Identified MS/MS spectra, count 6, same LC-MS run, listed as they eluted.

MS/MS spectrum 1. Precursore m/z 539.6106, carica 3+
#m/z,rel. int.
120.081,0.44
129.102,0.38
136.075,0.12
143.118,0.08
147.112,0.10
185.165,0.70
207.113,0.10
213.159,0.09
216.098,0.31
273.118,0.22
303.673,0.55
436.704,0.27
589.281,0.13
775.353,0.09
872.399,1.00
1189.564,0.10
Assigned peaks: {"589.281": "y_4", "775.353": "y_6 +AD", "872.399": "y_7 +P", "436.704": "y_7++", "1189.564": "y_10 +GFL", "213.159": "b_2 +LV", "185.165": "a_2", "216.098": "internal SQ", "273.118": "internal SQG", "120.081": "F immonium", "136.075": "Y immonium"}
ID: LVSQGFLPADNHYR
Estimated confidence: 90%
Theoretical neutral mass: 1615.8107 Da; Measured neutral mass: 1615.810 Da

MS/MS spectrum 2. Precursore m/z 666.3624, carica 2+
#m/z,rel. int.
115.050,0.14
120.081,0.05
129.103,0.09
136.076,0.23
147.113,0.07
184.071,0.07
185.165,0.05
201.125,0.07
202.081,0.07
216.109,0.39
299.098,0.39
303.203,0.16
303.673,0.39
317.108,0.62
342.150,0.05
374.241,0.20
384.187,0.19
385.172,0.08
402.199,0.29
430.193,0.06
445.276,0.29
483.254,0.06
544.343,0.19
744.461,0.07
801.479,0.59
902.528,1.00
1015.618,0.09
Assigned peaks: {"147.113": "y_1 +K", "303.203": "y_3 +GV", "374.241": "y_4 +A", "445.276": "y_5 +A", "544.343": "y_6 +V", "744.461": "y_8 +SI", "801.479": "y_9 +G", "902.528": "y_10 +T", "1015.618": "y_11 +I", "115.050": "b_2 +GG", "202.081": "b_3 +S", "317.108": "b_4 +D", "430.193": "b_5 +I", "129.103": "y_1-H2O", "184.071": "b_3-H2O", "299.098": "b_4-H2O", "402.199": "a_5", "201.125": "internal SI"}
ID: GGSDITGSIVAAGVK
Estimated confidence: 99%
Theoretical neutral mass: 1330.7092 Da; Measured neutral mass: 1330.710 Da

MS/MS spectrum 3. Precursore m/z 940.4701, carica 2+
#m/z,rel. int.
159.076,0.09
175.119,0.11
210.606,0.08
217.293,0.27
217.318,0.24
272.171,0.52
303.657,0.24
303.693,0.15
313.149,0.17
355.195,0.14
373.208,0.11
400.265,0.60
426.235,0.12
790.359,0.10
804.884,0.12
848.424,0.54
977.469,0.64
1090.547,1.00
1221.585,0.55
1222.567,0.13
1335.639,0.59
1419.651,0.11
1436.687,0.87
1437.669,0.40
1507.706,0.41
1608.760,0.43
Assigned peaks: {"175.119": "y_1 +R", "272.171": "y_2 +P", "400.265": "y_3 +K", "848.424": "y_7", "977.469": "y_8 +E", "1090.547": "y_9 +L", "1221.585": "y_10 +M", "1335.639": "y_11 +N", "1436.687": "y_12 +T", "1507.706": "y_13 +A", "159.076": "b_2 +SA", "373.208": "b_4 +IT", "1608.760": "b_15", "804.884": "b_15++", "1419.651": "y_12-NH3", "355.195": "b_4-H2O", "426.235": "b_5-H2O"}
ID: SAITATNMLETMTDKPR
Estimated confidence: 99%
Theoretical neutral mass: 1878.9179 Da; Measured neutral mass: 1878.926 Da

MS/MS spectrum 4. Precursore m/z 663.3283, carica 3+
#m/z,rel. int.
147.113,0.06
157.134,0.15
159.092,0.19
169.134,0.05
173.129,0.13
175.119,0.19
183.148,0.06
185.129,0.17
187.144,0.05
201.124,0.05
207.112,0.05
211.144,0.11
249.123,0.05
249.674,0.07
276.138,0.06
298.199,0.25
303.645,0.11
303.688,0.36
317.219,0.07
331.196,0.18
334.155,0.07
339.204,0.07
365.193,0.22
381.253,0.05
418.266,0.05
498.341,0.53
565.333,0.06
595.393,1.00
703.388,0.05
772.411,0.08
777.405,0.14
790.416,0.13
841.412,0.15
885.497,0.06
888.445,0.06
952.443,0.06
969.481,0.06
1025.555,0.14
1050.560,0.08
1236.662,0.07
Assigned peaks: {"147.113": "y_1 +K", "317.219": "y_3 +GI", "418.266": "y_4 +T", "565.333": "y_5 +F", "841.412": "y_7 +EM[Oxidation]", "969.481": "y_8 +Q", "185.129": "b_2 +LA", "201.124": "y_4-NH3++", "952.443": "y_8-NH3", "381.253": "b_4-H2O", "157.134": "a_2"}
ID: LAITVDGDSFQEM[Oxidation]FTGIK
Estimated confidence: 90%
Theoretical neutral mass: 1986.9608 Da; Measured neutral mass: 1986.963 Da

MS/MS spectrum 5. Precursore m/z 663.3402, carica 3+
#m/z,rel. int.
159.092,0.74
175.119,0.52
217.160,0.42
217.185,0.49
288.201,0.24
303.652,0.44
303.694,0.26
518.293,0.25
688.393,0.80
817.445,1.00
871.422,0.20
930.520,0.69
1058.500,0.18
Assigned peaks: {"175.119": "y_1 +R", "288.201": "y_2 +L", "518.293": "y_4 +TE", "688.393": "y_6 +GI", "817.445": "y_7 +E", "930.520": "y_8 +I", "1058.500": "b_9", "159.092": "W immonium"}
ID: DDWNTANKIIEGITELR
Estimated confidence: 90%
Theoretical neutral mass: 1987.0011 Da; Measured neutral mass: 1986.999 Da

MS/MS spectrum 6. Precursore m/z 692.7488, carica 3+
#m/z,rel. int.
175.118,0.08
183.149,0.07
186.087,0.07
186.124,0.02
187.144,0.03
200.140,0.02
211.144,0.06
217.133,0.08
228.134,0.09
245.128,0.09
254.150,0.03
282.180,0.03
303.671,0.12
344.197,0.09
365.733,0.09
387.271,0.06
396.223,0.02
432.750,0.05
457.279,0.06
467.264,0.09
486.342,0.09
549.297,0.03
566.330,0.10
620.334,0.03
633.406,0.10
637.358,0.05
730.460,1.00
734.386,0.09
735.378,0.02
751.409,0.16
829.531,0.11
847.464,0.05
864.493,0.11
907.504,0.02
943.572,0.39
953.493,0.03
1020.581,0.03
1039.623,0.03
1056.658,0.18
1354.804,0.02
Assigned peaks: {"175.118": "y_1 +R", "387.271": "y_3 +IV", "486.342": "y_4 +V", "633.406": "y_5 +F", "730.460": "y_6 +P", "365.733": "y_6++", "829.531": "y_7 +V", "943.572": "y_8 +N", "1056.658": "y_9 +L", "1354.804": "y_12 +ANI", "254.150": "b_3 +GVP", "907.504": "b_10", "1020.581": "b_11 +I", "1039.623": "y_9-NH3", "183.149": "internal PL-CO", "186.087": "internal AN", "200.140": "internal NI-CO", "211.144": "internal PL", "217.133": "internal PF-CO", "228.134": "internal NI", "245.128": "internal PF", "282.180": "internal PLA", "344.197": "internal VPF", "396.223": "internal PLAN", "457.279": "internal PFVI", "467.264": "internal PLANA", "566.330": "internal PLANAV"}
ID: GVPLANAVANILNVPFVIVR
Estimated confidence: 99%
Theoretical neutral mass: 2075.2255 Da; Measured neutral mass: 2075.225 Da

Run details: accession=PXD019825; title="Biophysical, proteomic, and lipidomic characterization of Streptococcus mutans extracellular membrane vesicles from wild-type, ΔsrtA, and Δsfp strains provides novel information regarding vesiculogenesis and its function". The sample derives from Streptococcus mutans serotype C. Recorded for this sample: material: cytoplasmic membrane; medium: Terleckyj defined medium; genotype: wild type. Protein cleavage by trypsin. Instrument | Q Exactive HF.